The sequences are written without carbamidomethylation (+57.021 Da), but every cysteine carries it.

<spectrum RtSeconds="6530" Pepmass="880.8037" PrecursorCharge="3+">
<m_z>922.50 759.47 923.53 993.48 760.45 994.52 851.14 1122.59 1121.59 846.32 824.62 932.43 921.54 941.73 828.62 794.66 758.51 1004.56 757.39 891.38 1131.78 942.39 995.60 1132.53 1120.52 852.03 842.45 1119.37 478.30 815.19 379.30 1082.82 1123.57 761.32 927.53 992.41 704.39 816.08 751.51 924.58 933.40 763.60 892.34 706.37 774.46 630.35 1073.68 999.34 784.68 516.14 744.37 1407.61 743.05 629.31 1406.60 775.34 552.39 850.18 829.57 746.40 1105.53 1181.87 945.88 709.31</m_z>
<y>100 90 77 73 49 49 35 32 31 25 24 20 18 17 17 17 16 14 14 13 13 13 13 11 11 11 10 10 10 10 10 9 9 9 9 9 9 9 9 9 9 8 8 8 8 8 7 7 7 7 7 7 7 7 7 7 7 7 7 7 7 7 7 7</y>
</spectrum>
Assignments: y3 +VEK[Label:2H(4)] 379.30; y4 +V 478.30; y7 +PAL 759.47; y8 +Y 922.50; y9 +A 993.48; y10 +Q 1121.59; b8 891.38; b10 +ID 1119.37; b13 +SAE 1406.60; b15++ +LQ 824.62; b17++ +AY 941.73; b21++ 1131.78; b12-H2O++ 630.35; b14-H2O++ 751.51; b16-H2O++ 851.14; b17-H2O++ 932.43; b21-H2O++ 1122.59; b8 iso1 892.34; y9 iso1 994.52; b13 iso1 1407.61
Putative peptide: K[Label:2H(4)]EEENASVIDSAELQAYPALVVEK[Label:2H(4)]
Match confidence: 90%
Modified residues: a SILAC label on K1 and a SILAC label on K24 | Formula: C115H178[2H]8N28O42 | Monoisotopic mass: 2639.3782 Da | Bonds covered: 9 of 23 | Observed mass: 2639.389 Da | Order taken from the database: K1-V8, I9-D10, S11-E13, P18-L20, V22-K24

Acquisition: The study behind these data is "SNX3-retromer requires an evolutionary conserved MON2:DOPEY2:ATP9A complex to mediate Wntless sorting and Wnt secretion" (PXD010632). The sample comes from Homo sapiens. Experimental condition: strain: RPE-1; material: cell lysate; extract: GFP nanotrap immunoprecipitation; silac channels: GFP (light), GFP-SNX3 (medium), GFP-SNX12 (heavy). Proteins were cut into peptides with trypsin. Which instrument and fragmentation? LTQ Orbitrap Velos and CID. Low-resolution MS/MS; allow 0.5 m/z on fragment masses.